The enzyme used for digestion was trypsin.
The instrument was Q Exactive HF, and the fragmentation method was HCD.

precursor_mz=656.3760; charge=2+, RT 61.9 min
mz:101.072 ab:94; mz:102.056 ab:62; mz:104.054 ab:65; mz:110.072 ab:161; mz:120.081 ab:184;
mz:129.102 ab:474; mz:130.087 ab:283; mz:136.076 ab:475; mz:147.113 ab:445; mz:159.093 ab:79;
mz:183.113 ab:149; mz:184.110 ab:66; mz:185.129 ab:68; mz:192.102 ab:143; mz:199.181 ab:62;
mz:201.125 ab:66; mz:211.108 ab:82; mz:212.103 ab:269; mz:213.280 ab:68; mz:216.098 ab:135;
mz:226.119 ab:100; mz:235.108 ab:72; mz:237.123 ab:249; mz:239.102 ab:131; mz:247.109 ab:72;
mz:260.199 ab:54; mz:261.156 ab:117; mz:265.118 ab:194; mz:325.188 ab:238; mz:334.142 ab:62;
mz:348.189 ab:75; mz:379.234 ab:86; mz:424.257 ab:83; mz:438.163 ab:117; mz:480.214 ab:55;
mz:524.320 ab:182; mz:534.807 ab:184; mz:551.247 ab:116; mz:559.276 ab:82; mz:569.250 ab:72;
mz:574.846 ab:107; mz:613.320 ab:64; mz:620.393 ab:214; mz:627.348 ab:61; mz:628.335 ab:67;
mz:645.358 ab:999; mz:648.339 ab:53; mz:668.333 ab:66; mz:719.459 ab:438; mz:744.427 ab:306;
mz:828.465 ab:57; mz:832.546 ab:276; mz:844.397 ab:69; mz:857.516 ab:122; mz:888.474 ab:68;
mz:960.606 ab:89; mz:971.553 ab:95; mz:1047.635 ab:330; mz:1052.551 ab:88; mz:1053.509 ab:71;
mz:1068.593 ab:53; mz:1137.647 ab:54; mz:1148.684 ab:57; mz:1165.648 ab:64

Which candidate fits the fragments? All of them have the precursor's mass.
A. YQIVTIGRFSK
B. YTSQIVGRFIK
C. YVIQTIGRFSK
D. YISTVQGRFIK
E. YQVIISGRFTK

B fits best.

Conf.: confident
What each peak is: 147.113 -> y1; 260.199 -> y2; 620.393 -> y5; 719.459 -> y6; 832.546 -> y7; 960.606 -> y8; 1047.635 -> y9; 524.320 -> y9^2; 1148.684 -> y10; 574.846 -> y10^2; 265.118 -> b2; 480.214 -> b4; 1052.551 -> b9; 1165.648 -> b10; 129.102 -> y1-H2O; 130.087 -> y1-NH3; 247.109 -> b2-H2O; 334.142 -> b3-H2O; 888.474 -> b8-NH3; 237.123 -> a2; 1137.647 -> a10; 216.098 -> internal SQ; 101.072 -> imm Q; 120.081 -> imm F; 136.076 -> imm Y